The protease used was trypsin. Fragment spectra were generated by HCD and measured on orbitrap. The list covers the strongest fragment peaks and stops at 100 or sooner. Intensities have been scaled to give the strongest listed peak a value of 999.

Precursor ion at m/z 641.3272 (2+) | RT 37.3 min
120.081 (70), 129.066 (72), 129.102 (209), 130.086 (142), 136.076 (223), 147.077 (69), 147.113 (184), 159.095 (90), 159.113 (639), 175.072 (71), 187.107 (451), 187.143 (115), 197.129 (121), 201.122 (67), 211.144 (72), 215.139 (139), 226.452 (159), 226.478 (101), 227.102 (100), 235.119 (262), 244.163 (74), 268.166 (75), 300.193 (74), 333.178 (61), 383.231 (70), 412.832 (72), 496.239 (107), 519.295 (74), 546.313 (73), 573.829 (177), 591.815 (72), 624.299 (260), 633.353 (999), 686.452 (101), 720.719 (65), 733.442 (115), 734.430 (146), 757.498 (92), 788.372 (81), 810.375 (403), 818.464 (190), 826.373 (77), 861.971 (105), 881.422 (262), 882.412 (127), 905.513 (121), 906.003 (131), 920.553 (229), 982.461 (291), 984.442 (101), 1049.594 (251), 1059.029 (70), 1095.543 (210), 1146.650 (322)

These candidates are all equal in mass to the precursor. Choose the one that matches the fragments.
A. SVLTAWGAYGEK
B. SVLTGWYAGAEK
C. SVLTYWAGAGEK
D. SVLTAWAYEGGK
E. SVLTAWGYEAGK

Result: A, SVLTAWGAYGEK. Matched b and y ions: 10 for A, 6 for B, 7 for C, 8 for D and 8 for E.

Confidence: almost certain
Ion assignments: 147.113 y1 | 333.178 y3 | 496.239 y4 | 624.299 y6 | 810.375 y7 | 881.422 y8 | 982.461 y9 | 1095.543 y10 | 187.107 b2 | 300.193 b3 | 129.102 y1-18 | 130.086 y1-17 | 383.231 b4-18 | 159.113 a2 | 136.076 immonium Y